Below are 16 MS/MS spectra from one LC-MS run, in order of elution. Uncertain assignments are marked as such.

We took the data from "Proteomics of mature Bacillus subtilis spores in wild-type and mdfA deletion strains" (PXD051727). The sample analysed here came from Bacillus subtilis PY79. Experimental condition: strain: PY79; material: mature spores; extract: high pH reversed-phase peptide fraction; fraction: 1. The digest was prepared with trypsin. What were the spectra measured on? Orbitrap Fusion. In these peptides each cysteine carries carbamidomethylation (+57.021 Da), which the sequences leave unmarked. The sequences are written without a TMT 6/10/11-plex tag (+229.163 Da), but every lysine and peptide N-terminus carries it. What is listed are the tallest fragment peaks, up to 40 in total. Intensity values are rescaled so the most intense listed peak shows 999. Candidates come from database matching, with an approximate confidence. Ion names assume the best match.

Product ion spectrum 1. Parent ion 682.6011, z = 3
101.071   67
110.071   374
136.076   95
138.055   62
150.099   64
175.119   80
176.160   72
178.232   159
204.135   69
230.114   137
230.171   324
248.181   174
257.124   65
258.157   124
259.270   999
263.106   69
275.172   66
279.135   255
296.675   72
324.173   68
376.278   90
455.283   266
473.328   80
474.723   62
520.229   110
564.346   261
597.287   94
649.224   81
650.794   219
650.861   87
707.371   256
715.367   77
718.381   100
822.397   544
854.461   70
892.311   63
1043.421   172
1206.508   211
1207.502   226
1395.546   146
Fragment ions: none made
Peptide candidates: not identified

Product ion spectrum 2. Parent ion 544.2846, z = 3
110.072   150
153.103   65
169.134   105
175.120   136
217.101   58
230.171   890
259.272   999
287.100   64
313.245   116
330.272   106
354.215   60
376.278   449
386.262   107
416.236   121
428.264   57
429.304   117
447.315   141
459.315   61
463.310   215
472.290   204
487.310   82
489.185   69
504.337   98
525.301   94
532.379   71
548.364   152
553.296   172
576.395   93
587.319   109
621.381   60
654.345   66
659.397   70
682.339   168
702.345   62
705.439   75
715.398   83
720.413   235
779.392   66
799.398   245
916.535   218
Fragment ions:
ion	m/z
y1	376.278
y2	463.310
y3	576.395
y4	705.439
b2	416.236
b3	553.296
b4	682.339
b5	779.392
a3	525.301
a4	654.345
H immonium	110.072
intact tag	230.171
Peptide candidates: {"GEHEPM(ox)EISK": 0.90}

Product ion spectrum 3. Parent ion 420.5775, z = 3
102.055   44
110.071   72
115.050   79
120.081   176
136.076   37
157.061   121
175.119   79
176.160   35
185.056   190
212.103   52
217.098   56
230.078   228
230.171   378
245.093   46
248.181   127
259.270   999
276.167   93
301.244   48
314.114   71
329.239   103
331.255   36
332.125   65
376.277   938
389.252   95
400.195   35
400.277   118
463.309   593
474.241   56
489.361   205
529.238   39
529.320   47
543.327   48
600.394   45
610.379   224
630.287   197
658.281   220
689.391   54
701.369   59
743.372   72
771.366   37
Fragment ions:
ion	m/z
y1	376.277
y2	489.361
b4	658.281
b5	771.366
a4	630.287
a5	743.372
F immonium	120.081
intact tag	230.171
Peptide candidates: {"FGS(ph)GIIK": 0.30, "none of these": 0.70}

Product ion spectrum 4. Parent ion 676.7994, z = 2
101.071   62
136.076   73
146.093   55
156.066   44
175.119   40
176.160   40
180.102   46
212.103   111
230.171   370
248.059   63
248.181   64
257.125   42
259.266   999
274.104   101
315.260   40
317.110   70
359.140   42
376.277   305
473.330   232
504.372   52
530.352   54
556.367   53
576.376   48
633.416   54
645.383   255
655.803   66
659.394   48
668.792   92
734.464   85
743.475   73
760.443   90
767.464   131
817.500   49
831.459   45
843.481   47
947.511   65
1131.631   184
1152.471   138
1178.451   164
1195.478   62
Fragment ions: none made
Peptide candidates: no confident match

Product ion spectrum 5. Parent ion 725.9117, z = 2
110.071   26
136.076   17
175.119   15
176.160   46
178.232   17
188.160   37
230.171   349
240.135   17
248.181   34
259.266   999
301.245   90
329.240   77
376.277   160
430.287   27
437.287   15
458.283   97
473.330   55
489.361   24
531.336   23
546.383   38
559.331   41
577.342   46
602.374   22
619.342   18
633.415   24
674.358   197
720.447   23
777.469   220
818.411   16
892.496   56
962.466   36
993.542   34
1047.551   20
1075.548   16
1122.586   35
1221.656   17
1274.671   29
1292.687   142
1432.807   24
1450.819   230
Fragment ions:
ion	m/z
y1	376.277
y2	489.361
y3	546.383
y4	633.415
b5	818.411
b7	962.466
b8	1075.548
a8	1047.551
precursor	1450.819
intact tag	230.171
Peptide candidates: {"MNQSQSGLK": 0.55, "none of these": 0.45}

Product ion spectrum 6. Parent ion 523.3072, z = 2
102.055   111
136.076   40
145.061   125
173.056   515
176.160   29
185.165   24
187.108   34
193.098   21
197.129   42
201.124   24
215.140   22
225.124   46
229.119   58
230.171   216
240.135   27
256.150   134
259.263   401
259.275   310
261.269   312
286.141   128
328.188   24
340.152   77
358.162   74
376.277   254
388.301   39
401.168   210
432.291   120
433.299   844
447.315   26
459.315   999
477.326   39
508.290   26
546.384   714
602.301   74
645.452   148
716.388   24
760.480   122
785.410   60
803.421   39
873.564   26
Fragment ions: none made
Peptide candidates: no reliable match

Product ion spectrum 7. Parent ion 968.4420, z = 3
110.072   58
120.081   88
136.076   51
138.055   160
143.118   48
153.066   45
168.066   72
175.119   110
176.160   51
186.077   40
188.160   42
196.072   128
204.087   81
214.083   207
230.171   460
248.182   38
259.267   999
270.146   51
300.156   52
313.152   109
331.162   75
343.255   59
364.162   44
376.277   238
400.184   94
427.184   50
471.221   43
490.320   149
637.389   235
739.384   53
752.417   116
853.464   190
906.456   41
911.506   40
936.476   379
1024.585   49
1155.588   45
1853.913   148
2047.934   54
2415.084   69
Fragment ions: none made
Peptide candidates: no reliable match

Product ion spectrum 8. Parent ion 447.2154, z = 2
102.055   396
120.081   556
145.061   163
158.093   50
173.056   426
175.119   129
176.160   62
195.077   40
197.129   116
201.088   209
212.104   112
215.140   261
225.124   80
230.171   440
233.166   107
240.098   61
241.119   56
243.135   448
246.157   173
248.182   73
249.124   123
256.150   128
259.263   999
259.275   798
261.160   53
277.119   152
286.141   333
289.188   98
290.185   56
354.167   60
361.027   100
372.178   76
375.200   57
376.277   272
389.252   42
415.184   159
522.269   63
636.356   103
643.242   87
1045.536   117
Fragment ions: none made
Peptide candidates: no peptide assigned

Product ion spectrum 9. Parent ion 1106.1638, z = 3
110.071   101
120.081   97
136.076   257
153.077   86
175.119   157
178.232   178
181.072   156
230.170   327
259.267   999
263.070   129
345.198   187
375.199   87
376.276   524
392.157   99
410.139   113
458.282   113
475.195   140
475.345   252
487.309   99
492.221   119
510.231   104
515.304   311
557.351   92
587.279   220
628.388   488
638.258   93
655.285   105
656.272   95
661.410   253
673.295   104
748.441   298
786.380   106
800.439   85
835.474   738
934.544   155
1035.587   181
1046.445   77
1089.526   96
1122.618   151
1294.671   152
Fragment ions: none made
Peptide candidates: unassigned

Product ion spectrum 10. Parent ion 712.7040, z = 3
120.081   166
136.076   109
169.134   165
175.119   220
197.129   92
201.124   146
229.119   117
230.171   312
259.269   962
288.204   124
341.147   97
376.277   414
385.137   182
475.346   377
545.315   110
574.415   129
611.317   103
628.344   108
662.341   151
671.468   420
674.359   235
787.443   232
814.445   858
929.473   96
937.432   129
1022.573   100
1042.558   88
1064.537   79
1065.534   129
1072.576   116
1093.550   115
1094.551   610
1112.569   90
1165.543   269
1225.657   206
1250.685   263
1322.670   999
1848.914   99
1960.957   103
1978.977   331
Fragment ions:
ion	m/z
y1	175.119
y2	288.204
y5	628.344
b3	545.315
b4	674.359
b5	787.443
y5-NH3	611.317
intact tag	230.171
Peptide candidates: {"SVEELVAGLDS(ph)VPENIR": 0.65, "S(ph)VEELVAGLDSVPENIR": 0.05, "none of these": 0.30}

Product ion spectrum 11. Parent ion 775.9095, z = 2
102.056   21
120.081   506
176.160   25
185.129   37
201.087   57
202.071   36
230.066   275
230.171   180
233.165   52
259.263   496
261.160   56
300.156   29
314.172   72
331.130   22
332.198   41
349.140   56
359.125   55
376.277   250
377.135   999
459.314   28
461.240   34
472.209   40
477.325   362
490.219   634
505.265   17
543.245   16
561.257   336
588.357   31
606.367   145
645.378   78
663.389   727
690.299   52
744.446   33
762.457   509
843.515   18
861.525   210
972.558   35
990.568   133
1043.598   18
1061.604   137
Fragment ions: none made
Peptide candidates: not identified

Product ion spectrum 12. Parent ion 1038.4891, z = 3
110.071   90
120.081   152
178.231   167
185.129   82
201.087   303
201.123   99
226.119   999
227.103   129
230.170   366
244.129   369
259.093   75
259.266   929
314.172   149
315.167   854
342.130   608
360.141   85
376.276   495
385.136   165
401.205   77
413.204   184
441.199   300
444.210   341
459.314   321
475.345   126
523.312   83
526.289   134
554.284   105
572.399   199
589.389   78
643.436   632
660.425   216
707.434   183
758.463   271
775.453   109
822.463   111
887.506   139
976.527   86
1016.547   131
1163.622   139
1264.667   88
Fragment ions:
ion	m/z
y1	376.276
y2	475.345
y3	589.389
y4	660.425
y5	775.453
y7	976.527
F immonium	120.081
intact tag	230.170
Peptide candidates: {"GVNFY(ph)M(ox)PEDVLVADDFSNDANVK": 0.90}

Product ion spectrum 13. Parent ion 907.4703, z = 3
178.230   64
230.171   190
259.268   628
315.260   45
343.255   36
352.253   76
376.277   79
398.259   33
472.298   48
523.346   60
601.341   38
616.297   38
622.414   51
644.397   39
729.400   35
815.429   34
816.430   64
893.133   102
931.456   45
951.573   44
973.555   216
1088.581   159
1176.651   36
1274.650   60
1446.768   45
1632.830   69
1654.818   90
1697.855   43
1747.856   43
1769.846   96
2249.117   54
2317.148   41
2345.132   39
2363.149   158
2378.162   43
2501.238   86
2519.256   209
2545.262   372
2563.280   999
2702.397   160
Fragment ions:
ion	m/z
y1	376.277
y2	523.346
y3	622.414
y6	951.573
y18	2249.117
y19	2378.162
b1	343.255
b2	472.298
b19	2345.132
a1	315.260
intact tag	230.171
Peptide candidates: {"IEGQT(ph)PSGVLEADYLSEVFK": 0.55, "IEGQTPSGVLEADY(ph)LSEVFK": 0.10, "none of these": 0.35}

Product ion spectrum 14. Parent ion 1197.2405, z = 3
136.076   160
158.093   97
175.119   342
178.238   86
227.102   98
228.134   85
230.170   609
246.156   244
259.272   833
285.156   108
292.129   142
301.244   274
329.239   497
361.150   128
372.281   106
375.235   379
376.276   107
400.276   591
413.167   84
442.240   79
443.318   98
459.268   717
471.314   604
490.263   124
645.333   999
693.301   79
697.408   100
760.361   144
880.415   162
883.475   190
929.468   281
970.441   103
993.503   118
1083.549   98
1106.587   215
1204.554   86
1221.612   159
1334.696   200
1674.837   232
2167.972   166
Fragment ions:
ion	m/z
y1	175.119
y2	246.156
y4	459.268
y6	645.333
b1	329.239
b2	400.276
b3	471.314
b5	697.408
b7	883.475
b9	1083.549
y1-NH3	158.093
y4-NH3	442.240
a1	301.244
a2	372.281
a3	443.318
int PE	227.102
int LN	228.134
int VNA	285.156
int PEAD	413.167
intact tag	230.170
Peptide candidates: {"VAAPEADAELIDLDQAIAEGAEES(ph)LNADVNAR": 0.90}

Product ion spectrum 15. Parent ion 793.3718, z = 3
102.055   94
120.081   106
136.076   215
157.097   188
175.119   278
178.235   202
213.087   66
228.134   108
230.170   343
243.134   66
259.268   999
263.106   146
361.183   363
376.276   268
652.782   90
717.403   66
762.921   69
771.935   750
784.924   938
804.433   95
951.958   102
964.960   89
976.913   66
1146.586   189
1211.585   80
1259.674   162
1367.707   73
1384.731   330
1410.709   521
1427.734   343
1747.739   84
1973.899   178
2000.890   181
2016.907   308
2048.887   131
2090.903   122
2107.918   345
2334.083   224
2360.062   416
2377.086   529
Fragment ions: none made
Peptide candidates: unidentified

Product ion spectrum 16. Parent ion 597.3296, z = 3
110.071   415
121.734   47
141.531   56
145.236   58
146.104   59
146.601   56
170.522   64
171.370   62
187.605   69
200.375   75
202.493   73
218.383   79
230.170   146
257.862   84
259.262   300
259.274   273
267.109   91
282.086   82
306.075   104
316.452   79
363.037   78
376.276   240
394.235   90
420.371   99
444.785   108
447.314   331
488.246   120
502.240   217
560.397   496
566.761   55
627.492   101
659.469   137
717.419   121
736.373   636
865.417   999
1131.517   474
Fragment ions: none made
Peptide candidates: unknown